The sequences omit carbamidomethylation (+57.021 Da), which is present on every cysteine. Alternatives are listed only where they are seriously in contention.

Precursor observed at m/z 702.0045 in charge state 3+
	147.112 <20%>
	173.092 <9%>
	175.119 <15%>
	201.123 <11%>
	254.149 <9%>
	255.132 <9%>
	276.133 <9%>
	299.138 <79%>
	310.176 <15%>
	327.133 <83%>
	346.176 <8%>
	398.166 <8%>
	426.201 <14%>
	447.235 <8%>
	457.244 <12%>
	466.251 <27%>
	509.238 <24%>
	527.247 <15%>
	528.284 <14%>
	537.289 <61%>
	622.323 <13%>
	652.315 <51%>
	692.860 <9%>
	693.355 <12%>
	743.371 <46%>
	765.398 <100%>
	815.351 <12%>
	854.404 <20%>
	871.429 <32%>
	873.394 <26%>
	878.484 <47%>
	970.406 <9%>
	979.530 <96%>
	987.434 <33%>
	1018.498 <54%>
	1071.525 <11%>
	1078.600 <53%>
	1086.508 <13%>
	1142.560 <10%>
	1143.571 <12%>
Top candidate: ATVKDENDNVFQSQAFYK
Confidence: 99%
Not ruled out: none found
PTMs: none
Precursor error: +0.4 ppm
Matched intensity: 28%
Order not fixed by the main ion series: A1-T2, V3-D8, S13-Q14
Identified fragments:
y1 147.112
b2 173.092
b3-H2O 254.149
y2 310.176
y3 457.244
y4 528.284
y6 743.371
y7-NH3 854.404
y7 871.429
b8 873.394
b9-NH3 970.406
b9 987.434
y8 1018.498
b10 1086.508

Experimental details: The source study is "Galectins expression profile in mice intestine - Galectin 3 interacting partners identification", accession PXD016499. Source species: Mus musculus. The sample: strain: C57BL/6; material: jejunum enterocytes. Cleavage enzyme: trypsin. Frag. method: HCD.